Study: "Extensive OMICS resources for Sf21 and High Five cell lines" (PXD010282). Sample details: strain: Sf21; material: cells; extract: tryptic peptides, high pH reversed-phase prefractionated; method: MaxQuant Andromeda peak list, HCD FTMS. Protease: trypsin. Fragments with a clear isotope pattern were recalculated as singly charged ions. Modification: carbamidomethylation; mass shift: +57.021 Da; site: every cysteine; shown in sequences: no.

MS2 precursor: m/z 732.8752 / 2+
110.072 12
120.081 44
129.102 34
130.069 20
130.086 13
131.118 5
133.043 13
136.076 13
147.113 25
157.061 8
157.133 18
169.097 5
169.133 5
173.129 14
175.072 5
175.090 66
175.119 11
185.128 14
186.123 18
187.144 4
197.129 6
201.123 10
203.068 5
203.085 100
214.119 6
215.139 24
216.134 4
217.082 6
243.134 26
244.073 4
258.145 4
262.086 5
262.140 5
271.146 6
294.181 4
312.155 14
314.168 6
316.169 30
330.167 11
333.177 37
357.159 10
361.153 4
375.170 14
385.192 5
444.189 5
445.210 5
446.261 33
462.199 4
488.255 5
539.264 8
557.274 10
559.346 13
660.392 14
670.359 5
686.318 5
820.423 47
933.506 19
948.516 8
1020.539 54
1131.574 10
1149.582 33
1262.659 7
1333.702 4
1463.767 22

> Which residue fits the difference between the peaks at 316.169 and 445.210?
Delta = 129.041; match: glutamate (E) (residue mass 129.043).

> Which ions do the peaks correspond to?
- b2, 203.09
- a2, 175.09
- y9, 1020.54
- y7, 820.42
- y3, 333.18
- y1-H2O, 129.10
- y4, 446.26
- y10, 1149.58
- b3, 316.17
- int. LE, 243.13
- y1, 147.11
- int. TL, 215.14
- y8, 933.51
- int. AL-CO, 157.13
- int. ICT, 375.17
- y6, 660.39
- int. SI-CO, 173.13
- int. AL, 185.13
- int. LES-H2O, 312.16
- y5, 559.35
- imm C(cam), 133.04
- y1-NH3, 130.09
- int. LES, 330.17
- int. SI, 201.12
- y10-H2O, 1131.57
- int. ICT-H2O, 357.16
- y11, 1262.66
- int. TL-H2O, 197.13
- int. ES, 217.08
- int. CT, 262.09
- int. ICTL, 488.26
- b4, 445.21
- int. SIC, 361.15
- y2-H2O, 258.15
- int. CT-H2O, 244.07
- int. SICT, 462.20
- int. TL-CO, 187.14
- y12, 1333.70

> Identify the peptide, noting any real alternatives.
MALESICTLLGEK (firm)

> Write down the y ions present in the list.
y1, y3, y4, y5, y6, y7, y8, y9, y10, y11 and y12.